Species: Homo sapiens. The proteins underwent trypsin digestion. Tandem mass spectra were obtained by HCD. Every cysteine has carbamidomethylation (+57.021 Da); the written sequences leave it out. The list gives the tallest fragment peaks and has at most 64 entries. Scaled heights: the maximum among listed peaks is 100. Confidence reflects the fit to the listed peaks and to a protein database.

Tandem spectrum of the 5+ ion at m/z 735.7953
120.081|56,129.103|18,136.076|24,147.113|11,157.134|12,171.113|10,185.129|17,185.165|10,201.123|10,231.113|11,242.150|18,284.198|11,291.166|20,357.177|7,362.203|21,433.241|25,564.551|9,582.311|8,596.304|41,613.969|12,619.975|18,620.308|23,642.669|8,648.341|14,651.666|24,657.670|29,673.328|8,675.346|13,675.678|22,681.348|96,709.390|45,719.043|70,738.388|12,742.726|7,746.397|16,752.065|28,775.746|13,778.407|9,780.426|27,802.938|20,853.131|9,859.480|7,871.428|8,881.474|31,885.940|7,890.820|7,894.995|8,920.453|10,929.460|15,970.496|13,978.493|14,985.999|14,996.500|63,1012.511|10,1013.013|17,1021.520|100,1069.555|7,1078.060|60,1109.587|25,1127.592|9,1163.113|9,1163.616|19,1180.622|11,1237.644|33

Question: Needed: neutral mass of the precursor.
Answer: 3673.940 Da. Working: subtract the proton mass 1.00728 from the m/z, then multiply by 5.

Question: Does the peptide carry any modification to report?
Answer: No, none to report.

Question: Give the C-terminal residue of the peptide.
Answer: Lysine (K)

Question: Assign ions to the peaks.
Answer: [(147.113, "y1"), (291.166, "y3"), (362.203, "y4"), (433.241, "y5"), (596.304, "y6"), (709.390, "y7"), (780.426, "y8"), (881.474, "y9"), (996.500, "y10"), (1109.587, "y11"), (1180.622, "y12"), (1237.644, "y13"), (885.940, "b15^2"), (929.460, "b16^2"), (619.975, "b16^3"), (985.999, "b17^2"), (657.670, "b17^3"), (1021.520, "b18^2"), (681.348, "b18^3"), (1078.060, "b19^2"), (719.043, "b19^3"), (1127.592, "b20^2"), (752.065, "b20^3"), (1163.113, "b21^2"), (775.746, "b21^3"), (129.103, "y1-H2O"), (978.493, "y10-H2O"), (920.453, "b16-H2O^2"), (1012.511, "b18-H2O^2"), (1013.013, "b18-NH3^2"), (1069.555, "b19-NH3^2"), (157.134, "LA-CO internal"), (171.113, "VA internal"), (185.129, "LA internal"), (201.123, "SL internal"), (242.150, "ALG internal"), (284.198, "ALV internal"), (357.177, "GALD internal"), (136.076, "Imm-Y"), (620.308, "b16^3 13C"), (1163.616, "b21^2 13C")]

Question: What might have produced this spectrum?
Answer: QYRNGESVKLHLETDSLALVALGALDTALYAAGSK, probability 0.99

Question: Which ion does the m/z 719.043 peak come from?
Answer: mz=719.043; ion=b19^3; description=the first 19 residues (QYRNGESVKLHLETDSLAL), charge 3+

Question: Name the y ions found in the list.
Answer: y1, y3, y4, y5, y6, y7, y8, y9, y10, y11, y12 and y13.

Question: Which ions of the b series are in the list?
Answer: b15, b16, b17, b18, b19, b20 and b21.